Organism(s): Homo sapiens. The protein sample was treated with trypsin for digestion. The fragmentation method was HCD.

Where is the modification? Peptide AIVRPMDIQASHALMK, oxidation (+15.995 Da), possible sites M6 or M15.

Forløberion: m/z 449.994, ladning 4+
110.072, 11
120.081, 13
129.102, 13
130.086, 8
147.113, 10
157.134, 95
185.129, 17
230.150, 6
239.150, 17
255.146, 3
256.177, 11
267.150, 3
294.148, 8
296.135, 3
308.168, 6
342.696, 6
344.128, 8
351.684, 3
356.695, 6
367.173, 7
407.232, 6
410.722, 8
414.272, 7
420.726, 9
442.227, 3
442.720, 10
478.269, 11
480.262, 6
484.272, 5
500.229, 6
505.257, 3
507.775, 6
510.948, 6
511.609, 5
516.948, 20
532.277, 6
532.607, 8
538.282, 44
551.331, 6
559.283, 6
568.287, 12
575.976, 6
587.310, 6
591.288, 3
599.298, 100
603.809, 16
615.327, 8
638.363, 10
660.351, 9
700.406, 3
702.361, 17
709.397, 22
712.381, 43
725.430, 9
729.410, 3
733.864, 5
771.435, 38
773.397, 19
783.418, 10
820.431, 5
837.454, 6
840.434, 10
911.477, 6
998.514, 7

With the modification at M15, the peptide reads AIVRPMDIQASHALM(ox)K. When tested against y(4)+ at 478.269, y(6)+ at 702.361 and y(7)+ at 773.397, the placement at M15 holds and the placement at M6 does not.

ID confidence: 0.99
Fragment matches: 110.072 = imm H; 129.102 = y(1)-H2O+; 130.086 = y(1)-NH3+; 147.113 = y(1)+; 157.134 = a(2)+; 185.129 = b(2)+; 230.150 = y(2)-CH4SO+; 294.148 = y(2)+; 296.135 = internal-ASH; 308.168 = y(5)++; 344.128 = internal-PMD; 351.684 = y(6)++; 367.173 = internal-ASHA; 407.232 = y(3)+; 414.272 = y(4)-CH4SO+; 442.227 = y(8)-H2O++; 442.720 = y(8)-NH3++; 478.269 = y(4)+; 484.272 = internal-VRPM; 500.229 = internal-RPMD; 505.257 = y(13)+++; 507.775 = y(9)++; 538.282 = y(14)+++; 551.331 = y(5)-CH4SO+; 575.976 = y(15)+++; 615.327 = y(5)+; 638.363 = y(6)-CH4SO+; 660.351 = b(12)++; 702.361 = y(6)+; 709.397 = y(7)-CH4SO+; 773.397 = y(7)+; 783.418 = b(7)+; 837.454 = y(8)-CH4SO+